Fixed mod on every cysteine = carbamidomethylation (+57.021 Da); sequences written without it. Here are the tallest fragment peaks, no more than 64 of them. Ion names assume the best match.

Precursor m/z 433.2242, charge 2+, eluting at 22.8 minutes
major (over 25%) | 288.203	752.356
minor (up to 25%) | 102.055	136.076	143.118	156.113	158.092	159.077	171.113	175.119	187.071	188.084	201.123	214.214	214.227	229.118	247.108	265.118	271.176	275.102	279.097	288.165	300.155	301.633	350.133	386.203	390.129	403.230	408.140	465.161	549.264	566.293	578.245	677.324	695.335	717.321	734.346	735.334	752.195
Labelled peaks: 102.06 is immonium E, 136.08 is immonium Y, 143.12 is a2, 158.09 is y1-17, 159.08 is int. GE-28, 171.11 is b2, 175.12 is y1, 187.07 is int. GE, 201.12 is int. DI-28, 229.12 is int. DI, 271.18 is y2-17, 279.10 is int. YD, 288.20 is y2, 300.16 is b3, 350.13 is int. GEY, 386.20 is y3-17, 390.13 is int. EYD-18, 403.23 is y3, 408.14 is int. EYD, 465.16 is int. GEYD, 549.26 is y4-17, 566.29 is y4, 578.25 is b5, 677.32 is y5-18, 695.34 is y5, 734.35 is y6-18, 735.33 is y6-17, 752.36 is y6
Candidates:
#1 LGEYDIR - near certain, 99%
Mods: none
Theoretical neutral mass: 864.4341 Da
Share of listed intensity explained: 95%
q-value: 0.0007

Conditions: Species of origin: Xenopus laevis. Protease for the digest: trypsin. Peptides were fragmented with HCD and the spectra were recorded on Q Exactive HF-X.